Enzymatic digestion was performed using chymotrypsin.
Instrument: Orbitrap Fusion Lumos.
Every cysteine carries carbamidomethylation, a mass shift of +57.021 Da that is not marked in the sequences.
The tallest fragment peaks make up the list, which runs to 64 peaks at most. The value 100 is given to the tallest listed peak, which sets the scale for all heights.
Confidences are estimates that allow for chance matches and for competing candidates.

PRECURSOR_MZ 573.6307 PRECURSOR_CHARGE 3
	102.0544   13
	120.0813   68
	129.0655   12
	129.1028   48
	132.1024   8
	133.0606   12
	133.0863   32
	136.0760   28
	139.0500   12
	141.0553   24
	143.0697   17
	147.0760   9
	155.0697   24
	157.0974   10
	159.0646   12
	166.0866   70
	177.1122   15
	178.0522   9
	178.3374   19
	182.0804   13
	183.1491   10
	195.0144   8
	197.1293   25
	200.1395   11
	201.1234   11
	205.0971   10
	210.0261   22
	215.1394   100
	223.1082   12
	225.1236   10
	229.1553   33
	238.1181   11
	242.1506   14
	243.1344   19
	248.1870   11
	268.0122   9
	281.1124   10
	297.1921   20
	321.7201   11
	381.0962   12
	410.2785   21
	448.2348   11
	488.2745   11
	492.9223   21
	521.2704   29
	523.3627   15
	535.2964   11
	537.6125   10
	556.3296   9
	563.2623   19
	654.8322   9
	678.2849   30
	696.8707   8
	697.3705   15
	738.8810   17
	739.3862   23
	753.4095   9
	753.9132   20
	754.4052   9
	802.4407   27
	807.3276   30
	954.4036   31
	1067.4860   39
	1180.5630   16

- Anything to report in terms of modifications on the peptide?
  Modifications to report: none.

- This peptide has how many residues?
  Residue count: 14.

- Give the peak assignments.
  132.10 is y1 +L, 448.23 is y3 +RC, 563.26 is y4 +D, 678.28 is y5 +D, 807.33 is y6 +E, 954.40 is y7 +F, 1067.49 is y8 +I, 1180.56 is y9 +I, 654.83 is y10++ +K, 738.88 is y12++ +PA, 492.92 is y12+++, 243.13 is b2 +EI, 225.12 is b2-H2O, 102.05 is a1, 215.14 is a2, 297.19 is internal-PAK, 410.28 is internal-IPAK, 523.36 is internal-PAKII, 120.08 is F immonium, 739.39 is y12++ isotope

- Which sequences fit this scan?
  EIPAKIIFEDDRCL (0.99)